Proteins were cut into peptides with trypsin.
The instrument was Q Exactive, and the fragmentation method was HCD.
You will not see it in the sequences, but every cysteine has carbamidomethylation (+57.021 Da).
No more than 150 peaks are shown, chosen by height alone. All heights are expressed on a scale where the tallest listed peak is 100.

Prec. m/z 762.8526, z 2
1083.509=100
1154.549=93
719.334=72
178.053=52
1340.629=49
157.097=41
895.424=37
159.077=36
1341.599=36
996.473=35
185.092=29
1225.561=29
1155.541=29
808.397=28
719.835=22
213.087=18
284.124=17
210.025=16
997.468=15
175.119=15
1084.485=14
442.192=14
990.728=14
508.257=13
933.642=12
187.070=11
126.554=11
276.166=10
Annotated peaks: 175.119: y1 +R | 276.166: y2 +T | 508.257: y4 +TM | 808.397: y7 +SNV | 895.424: y8 +S | 996.473: y9 +T | 1083.509: y10 +S | 1154.549: y11 +A | 1340.629: y13 +N(deam)A | 719.334: y14²⁺ +P | 185.092: b2 +SP | 442.192: b5 +N(deam)AA | 157.097: a2 | 159.077: internal AS | 187.070: internal N(deam)A | 213.087: internal PN(deam) | 284.124: internal PN(deam)A | 719.835: y14²⁺ iso1 | 997.468: y9 iso1
Top hit: SPN(deam)AASTSSNVTMTR
ID confidence: 98%
Mods: deamidation on N3
Calculated mass: 1523.6886 Da
Precursor mass error: +1.4 ppm
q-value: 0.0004